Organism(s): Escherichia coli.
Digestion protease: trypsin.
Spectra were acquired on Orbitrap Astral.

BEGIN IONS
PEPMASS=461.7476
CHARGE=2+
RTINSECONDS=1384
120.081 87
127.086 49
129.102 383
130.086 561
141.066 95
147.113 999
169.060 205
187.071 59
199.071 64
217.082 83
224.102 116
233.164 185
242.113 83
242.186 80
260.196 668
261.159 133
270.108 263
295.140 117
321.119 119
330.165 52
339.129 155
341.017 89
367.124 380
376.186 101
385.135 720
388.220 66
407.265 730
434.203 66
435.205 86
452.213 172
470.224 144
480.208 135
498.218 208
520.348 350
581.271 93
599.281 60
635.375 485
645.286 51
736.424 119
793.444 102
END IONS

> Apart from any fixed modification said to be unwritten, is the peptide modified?
No, none to report.

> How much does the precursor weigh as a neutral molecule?
921.481 Da, which is the difference m/z − 1.00728 multiplied by 2.

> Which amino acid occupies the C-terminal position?
Lysine (K)

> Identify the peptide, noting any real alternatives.
EGTDLFLK [high, 99%]

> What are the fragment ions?
147.113,y1
260.196,y2
407.265,y3
520.348,y4
635.375,y5
736.424,y6
793.444,y7
187.071,b2
129.102,y1-H2O
130.086,y1-NH3
242.186,y2-H2O
388.220,y7-H2O^2
169.060,b2-H2O
270.108,b3-H2O
385.135,b4-H2O
498.218,b5-H2O
645.286,b6-H2O
199.071,internal TD-H2O
217.082,internal TD
233.164,internal LF-CO
261.159,internal LF
330.165,internal TDL
376.186,internal DLF
120.081,imm. F